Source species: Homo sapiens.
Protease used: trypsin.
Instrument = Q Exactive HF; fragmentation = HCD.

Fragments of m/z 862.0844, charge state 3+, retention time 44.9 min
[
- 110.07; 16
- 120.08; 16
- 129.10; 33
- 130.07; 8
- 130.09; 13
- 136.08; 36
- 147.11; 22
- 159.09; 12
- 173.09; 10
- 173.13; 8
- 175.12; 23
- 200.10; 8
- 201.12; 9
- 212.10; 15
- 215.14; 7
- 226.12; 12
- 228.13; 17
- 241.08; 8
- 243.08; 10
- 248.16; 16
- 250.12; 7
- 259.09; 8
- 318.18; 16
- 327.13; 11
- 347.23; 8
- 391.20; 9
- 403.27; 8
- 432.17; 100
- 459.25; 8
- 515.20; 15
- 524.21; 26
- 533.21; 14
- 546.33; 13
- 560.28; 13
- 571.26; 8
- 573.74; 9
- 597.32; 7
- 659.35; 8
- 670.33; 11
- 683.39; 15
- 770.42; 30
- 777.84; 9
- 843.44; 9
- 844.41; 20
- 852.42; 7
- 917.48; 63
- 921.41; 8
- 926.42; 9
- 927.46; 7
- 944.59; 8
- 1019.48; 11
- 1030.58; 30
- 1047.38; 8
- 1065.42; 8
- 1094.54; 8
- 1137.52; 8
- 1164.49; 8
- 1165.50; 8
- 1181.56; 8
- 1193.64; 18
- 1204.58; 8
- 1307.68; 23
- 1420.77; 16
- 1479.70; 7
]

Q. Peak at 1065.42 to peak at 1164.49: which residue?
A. Between the peaks lies a gap of 99.07, matching valine (V), for which the residue mass is 99.07.

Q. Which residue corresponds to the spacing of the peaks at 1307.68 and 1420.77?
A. Subtraction gives 113.09, which matches the residue mass of leucine or isoleucine (L/I) (113.08).

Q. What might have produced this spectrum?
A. EENKSDM[+15.9949]NTVLNYIFSHAQVTK (confidence 99%)

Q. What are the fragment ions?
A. 110.07 is H immonium, 120.08 is F immonium, 129.10 is y1-H2O, 130.09 is y1-NH3, 136.08 is Y immonium, 147.11 is y1, 173.13 is int(TV-CO), 200.10 is int(AQ), 201.12 is int(TV), 228.13 is int(LN), 241.08 is b2-H2O, 248.16 is y2, 259.09 is b2, 347.23 is y3, 391.20 is int(LNY), 459.25 is y8²⁺, 524.21 is b9-H2O²⁺, 533.21 is b9²⁺, 546.33 is y5, 573.74 is b10-H2O²⁺, 597.32 is y10²⁺, 683.39 is y6, 770.42 is y7, 777.84 is b13²⁺, 917.48 is y8, 1030.58 is y9, 1065.42 is b9, 1164.49 is b10, 1193.64 is y10, 1307.68 is y11, 1420.77 is y12

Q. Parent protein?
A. Acetyl-CoA carboxylase 1 (ACACA, Q13085), residues 1015 to 1036.

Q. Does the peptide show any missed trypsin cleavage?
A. It contains 1, located after K4.